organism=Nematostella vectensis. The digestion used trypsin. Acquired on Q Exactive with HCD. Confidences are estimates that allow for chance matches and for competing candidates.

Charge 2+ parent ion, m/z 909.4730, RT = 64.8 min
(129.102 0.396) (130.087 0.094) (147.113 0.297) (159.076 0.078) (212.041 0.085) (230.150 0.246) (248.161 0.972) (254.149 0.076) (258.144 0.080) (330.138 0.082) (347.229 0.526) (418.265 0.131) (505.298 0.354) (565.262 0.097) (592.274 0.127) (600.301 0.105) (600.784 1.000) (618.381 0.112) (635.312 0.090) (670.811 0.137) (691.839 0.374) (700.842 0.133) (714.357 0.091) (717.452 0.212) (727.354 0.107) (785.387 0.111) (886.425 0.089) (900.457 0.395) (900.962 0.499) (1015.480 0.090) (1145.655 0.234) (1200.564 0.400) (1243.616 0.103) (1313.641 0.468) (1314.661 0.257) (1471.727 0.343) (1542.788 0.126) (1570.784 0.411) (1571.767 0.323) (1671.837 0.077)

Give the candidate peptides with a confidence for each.
1. SRENINATENAISAVTK, probability 0.99

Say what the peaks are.
147.113 (y_1); 248.161 (y_2); 347.229 (y_3); 418.265 (y_4); 505.298 (y_5); 618.381 (y_6); 600.301 (b_5); 714.357 (b_6); 785.387 (b_7); 886.425 (b_8); 1015.480 (b_9); 565.262 (b_10^2); 1200.564 (b_11); 600.784 (b_11^2); 1313.641 (b_12); 700.842 (b_13^2); 1471.727 (b_14); 1570.784 (b_15); 1671.837 (b_16); 129.102 (y_1-H2O); 130.087 (y_1-NH3); 230.150 (y_2-H2O); 592.274 (b_11-NH3^2); 691.839 (b_13-H2O^2); 727.354 (b_14-H2O^2); 1542.788 (a_15); 900.457 (prec-H2O^2); 900.962 (prec-NH3^2); 159.076 (internal SA); 258.144 (internal SAV)

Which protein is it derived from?
Importin-5 (NEMVEDRAFT_v1g235624, A7SKV7), residues 950 to 966.

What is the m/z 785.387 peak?
The peak at m/z 785.387 is the ion b_7, which here means the first 7 residues (SRENINA), charge 1+.